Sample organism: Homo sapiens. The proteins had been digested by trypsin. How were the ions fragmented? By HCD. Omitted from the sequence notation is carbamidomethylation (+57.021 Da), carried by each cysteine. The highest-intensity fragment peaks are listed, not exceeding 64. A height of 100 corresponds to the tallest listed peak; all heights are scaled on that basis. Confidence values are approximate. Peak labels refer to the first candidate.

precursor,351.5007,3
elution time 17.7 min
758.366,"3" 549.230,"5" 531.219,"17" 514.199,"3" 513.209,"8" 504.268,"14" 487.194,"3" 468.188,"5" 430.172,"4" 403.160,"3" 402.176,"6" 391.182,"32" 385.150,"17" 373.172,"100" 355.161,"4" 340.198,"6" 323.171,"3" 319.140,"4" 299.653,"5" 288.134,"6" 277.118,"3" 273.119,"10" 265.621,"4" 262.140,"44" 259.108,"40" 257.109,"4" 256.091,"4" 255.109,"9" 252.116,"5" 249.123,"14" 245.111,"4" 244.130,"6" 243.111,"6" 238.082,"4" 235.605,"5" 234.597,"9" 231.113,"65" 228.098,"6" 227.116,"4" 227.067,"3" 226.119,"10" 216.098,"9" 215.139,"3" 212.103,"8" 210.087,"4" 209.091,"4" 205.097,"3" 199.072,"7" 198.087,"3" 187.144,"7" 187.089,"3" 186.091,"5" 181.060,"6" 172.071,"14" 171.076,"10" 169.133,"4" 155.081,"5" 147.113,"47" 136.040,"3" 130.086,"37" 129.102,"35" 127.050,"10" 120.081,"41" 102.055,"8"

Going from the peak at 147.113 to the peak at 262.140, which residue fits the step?
That is a gap of 115.027, so it matches aspartate (D) (residue mass 115.027).

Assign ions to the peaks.
147.113 = y1+ +K | 262.140 = y2+ +D | 391.182 = y3+ +E | 504.268 = y4+ +L | 277.118 = b2+ +EF | 549.230 = b5+ +GNT | 129.102 = y1-H2O+ | 130.086 = y1-NH3+ | 244.130 = y2-H2O+ | 245.111 = y2-NH3+ | 373.172 = y3-H2O+ | 187.089 = y3-H2O++ | 758.366 = y7-H2O+ | 259.108 = b2-H2O+ | 430.172 = b4-H2O+ | 531.219 = b5-H2O+ | 102.055 = a1+ | 249.123 = a2+ | 172.071 = internal GN | 187.144 = internal TL-CO | 198.087 = internal NT-H2O | 205.097 = internal FG | 215.139 = internal TL | 216.098 = internal NT | 255.109 = internal GNT-H2O | 273.119 = internal GNT | 319.140 = internal FGN | 120.081 = immonium F

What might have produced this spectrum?
* EFGNTLEDK: 99%

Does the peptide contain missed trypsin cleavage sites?
Zero missed sites.